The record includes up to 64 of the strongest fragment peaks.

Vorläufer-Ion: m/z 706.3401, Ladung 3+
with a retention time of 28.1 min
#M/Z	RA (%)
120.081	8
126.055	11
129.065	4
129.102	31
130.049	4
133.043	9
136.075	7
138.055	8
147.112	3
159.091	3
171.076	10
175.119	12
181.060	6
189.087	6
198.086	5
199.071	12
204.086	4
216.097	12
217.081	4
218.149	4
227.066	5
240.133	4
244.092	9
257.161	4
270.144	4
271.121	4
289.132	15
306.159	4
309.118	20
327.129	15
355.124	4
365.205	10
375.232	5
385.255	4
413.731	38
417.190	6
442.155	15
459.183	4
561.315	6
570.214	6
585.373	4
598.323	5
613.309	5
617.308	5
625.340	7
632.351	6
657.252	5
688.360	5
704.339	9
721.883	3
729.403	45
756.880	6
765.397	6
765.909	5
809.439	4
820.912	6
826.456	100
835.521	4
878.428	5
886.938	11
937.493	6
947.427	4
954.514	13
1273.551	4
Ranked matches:
1) ESQDQSSLC[Carbamidomethyl]KQPPAWSIR (0.99)
PTMs: carbamidomethylation on C9
Elemental formula: C89H141N27O31S
Theoretical neutral mass: 2116.0008 Da
Precursor mass error: -1.1 ppm
Source protein: Selenoprotein P (SELENOP, P49908)
Taxon: Homo sapiens
Precursor neutral mass: 2115.998 Da
Ion assignments: 826.456 y7; 729.403 y6; 413.731 y7++; 442.155 b4-H2O; 327.129 b3-H2O; 289.132 int(C[Carbamidomethyl]K); 954.514 y8; 216.097 int(SQ); 199.071 b2-H2O; 175.119 y1; 886.938 y15++; 365.205 y6++; 133.043 imm. C(cam); 244.092 int(QD); 189.087 a2; 937.493 y8-NH3; 561.315 y4; 765.397 y13++; 632.351 y5; 570.214 b5-H2O; 417.190 int(C[Carbamidomethyl]KQ); 756.880 y13-NH3++; 820.912 y14-NH3++; 657.252 b6-H2O; 198.086 int(SQ-H2O); 878.428 y15-NH3++; 375.232 y3; 613.309 y10-NH3++; 257.161 int(KQ); 459.183 int(SQDQ); 1273.551 b11-H2O; 217.081 b2; 159.091 imm. W; 721.883 y12++

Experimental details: Sample organism: Homo sapiens. Sample details: material: urine; clinical group: healthy; extract: protein fraction (ultrafiltration retentate, digested); fraction: fraction 6; method: LC-MS/MS, Q Exactive. For these spectra the fragmentation method was HCD.